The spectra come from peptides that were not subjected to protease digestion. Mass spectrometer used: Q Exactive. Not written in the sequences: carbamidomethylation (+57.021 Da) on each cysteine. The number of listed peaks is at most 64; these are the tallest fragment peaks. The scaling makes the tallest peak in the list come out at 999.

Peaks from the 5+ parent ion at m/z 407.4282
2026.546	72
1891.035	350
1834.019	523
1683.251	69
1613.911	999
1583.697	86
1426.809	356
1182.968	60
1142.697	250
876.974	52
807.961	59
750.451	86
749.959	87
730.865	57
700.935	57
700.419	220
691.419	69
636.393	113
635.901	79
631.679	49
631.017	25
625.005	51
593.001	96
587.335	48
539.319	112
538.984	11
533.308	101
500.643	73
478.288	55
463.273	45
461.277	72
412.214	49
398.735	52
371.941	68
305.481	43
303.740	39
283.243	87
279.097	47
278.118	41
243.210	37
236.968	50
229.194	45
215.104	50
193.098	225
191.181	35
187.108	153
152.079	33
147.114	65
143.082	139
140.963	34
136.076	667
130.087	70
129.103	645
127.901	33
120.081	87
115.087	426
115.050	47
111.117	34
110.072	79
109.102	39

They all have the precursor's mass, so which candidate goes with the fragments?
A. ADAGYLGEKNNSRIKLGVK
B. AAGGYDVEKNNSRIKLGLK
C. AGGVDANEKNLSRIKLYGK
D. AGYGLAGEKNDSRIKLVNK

It is B, AAGGYDVEKNNSRIKLGLK.

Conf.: 99%
Peak annotations: 147.114: y1 | 1142.697: y10 | 635.901: y11++ | 700.419: y12++ | 749.959: y13++ | 1613.911: y14 | 593.001: y15+++ | 1834.019: y16 | 1891.035: y17 | 631.017: y17+++ | 143.082: b2 | 129.103: y1-H2O | 130.087: y1-NH3 | 691.419: y12-H2O++ | 115.087: a2 | 115.050: GG internal | 187.108: DV-CO internal | 215.104: DV internal | 279.097: YD internal | 136.076: imm(Y)